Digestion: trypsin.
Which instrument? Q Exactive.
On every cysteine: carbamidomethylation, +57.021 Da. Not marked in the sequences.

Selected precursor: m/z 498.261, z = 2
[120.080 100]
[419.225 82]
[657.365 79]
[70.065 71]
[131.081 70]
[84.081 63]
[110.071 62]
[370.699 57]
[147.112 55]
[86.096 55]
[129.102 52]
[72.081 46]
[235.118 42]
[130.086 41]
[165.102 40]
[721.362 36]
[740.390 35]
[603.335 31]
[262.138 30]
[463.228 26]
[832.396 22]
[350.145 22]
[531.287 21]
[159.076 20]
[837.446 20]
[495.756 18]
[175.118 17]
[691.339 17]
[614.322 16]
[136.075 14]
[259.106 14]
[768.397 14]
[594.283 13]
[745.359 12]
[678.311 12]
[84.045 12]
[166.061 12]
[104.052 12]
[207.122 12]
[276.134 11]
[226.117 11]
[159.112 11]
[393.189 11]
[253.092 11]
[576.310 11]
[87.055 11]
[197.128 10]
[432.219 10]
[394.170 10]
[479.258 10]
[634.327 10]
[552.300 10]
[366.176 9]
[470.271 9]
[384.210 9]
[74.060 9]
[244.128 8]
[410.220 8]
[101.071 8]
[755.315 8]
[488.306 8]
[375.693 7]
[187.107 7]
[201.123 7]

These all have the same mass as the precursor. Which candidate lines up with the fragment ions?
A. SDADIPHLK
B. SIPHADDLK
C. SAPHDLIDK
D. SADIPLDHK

Option C. b and y ions matched to peaks: 1 for A, 2 for B, 10 for C and 4 for D.

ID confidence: very strong
Fragment annotation: 419.225: y7^2 | 70.065: imm. P | 131.081: a2 | 84.081: imm. K-NH3 | 110.071: imm. H | 370.699: y6^2 | 147.112: y1 | 86.096: imm. L/I | 129.102: y1-H2O | 235.118: internal-PH | 130.086: y1-NH3 | 740.390: y6 | 603.335: y5 | 262.138: y2 | 463.228: internal-PHDL | 350.145: internal-PHD | 159.076: b2 | 837.446: y7 | 691.339: internal-PHDLID | 207.122: internal-PH-CO | 393.189: b4 | 253.092: internal-HD | 576.310: internal-PHDLI | 479.258: internal-HDLI | 366.176: internal-HDL | 244.128: y2-H2O | 410.220: y7-H2O^2 | 488.306: y4